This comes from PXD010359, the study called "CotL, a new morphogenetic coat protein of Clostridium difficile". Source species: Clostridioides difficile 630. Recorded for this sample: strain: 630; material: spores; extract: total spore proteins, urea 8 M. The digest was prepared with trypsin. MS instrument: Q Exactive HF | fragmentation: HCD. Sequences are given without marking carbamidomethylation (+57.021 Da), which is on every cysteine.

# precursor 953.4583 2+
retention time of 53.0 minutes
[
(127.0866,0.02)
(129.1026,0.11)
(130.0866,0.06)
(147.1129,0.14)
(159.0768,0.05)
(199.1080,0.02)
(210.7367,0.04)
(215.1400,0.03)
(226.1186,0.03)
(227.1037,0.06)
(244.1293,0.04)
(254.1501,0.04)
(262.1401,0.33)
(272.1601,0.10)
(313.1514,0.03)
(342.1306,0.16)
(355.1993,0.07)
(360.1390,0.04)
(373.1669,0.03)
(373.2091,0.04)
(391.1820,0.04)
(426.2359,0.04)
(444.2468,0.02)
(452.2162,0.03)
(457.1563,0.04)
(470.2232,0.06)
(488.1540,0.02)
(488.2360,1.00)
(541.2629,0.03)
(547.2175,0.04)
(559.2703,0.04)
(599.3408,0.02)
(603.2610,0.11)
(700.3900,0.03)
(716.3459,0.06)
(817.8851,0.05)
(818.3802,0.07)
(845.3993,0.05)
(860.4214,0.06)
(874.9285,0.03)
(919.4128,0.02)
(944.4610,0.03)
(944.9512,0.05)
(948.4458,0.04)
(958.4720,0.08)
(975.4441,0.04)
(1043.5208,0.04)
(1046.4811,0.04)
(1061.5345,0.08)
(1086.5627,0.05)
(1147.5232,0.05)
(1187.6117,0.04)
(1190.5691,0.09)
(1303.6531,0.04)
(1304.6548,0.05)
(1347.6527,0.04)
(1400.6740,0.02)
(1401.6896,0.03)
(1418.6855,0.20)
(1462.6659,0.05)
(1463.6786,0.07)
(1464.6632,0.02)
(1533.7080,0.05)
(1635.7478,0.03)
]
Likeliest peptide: TGLTADCTKLEIDPEDK, confident
Chemical formula: C79H132N20O32S | Theoretical neutral mass: 1904.9037 Da | Share of listed intensity explained: 87% | Bonds covered: 15 of 16 | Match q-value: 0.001 | Source protein: Alpha-subunit of electron transfer flavoprotein (etfA1, Q188I8) | Protein positions: 123-139 | Species: Clostridioides difficile | Cleavage: one end was not made by the enzyme | Order not shown by the fragments: T1-G2
Matched peaks:
[
(127.0866,0.02) = n/a
(129.1026,0.11) = y(1)-H2O
(130.0866,0.06) = y(1)-NH3
(147.1129,0.14) = y(1)
(159.0768,0.05) = b(2)
(199.1080,0.02) = int. PE-CO
(210.7367,0.04) = n/a
(215.1400,0.03) = int. LT
(226.1186,0.03) = n/a
(227.1037,0.06) = int. PE
(244.1293,0.04) = y(2)-H2O
(254.1501,0.04) = b(3)-H2O
(262.1401,0.33) = y(2)
(272.1601,0.10) = b(3)
(313.1514,0.03) = n/a
(342.1306,0.16) = int. DPE
(355.1993,0.07) = b(4)-H2O
(360.1390,0.04) = n/a
(373.1669,0.03) = y(3)-H2O
(373.2091,0.04) = b(4)
(391.1820,0.04) = y(3)
(426.2359,0.04) = b(5)-H2O
(444.2468,0.02) = b(5)
(452.2162,0.03) = n/a
(457.1563,0.04) = int. DPED
(470.2232,0.06) = y(4)-H2O
(488.1540,0.02) = n/a
(488.2360,1.00) = y(4)
(541.2629,0.03) = b(6)-H2O
(547.2175,0.04) = n/a
(559.2703,0.04) = b(6)
(599.3408,0.02) = n/a
(603.2610,0.11) = y(5)
(700.3900,0.03) = n/a
(716.3459,0.06) = y(6)
(817.8851,0.05) = y(14)^2
(818.3802,0.07) = y(14)^2 iso1
(845.3993,0.05) = y(7)
(860.4214,0.06) = n/a
(874.9285,0.03) = n/a
(919.4128,0.02) = n/a
(944.4610,0.03) = precursor-H2O^2
(944.9512,0.05) = precursor-NH3^2
(948.4458,0.04) = b(9)
(958.4720,0.08) = y(8)
(975.4441,0.04) = n/a
(1043.5208,0.04) = b(10)-H2O
(1046.4811,0.04) = n/a
(1061.5345,0.08) = b(10)
(1086.5627,0.05) = y(9)
(1147.5232,0.05) = n/a
(1187.6117,0.04) = y(10)
(1190.5691,0.09) = b(11)
(1303.6531,0.04) = b(12)
(1304.6548,0.05) = b(12) iso1
(1347.6527,0.04) = y(11)
(1400.6740,0.02) = b(13)-H2O
(1401.6896,0.03) = n/a
(1418.6855,0.20) = b(13)
(1462.6659,0.05) = y(12)
(1463.6786,0.07) = y(12) iso1
(1464.6632,0.02) = n/a
(1533.7080,0.05) = y(13)
(1635.7478,0.03) = n/a
]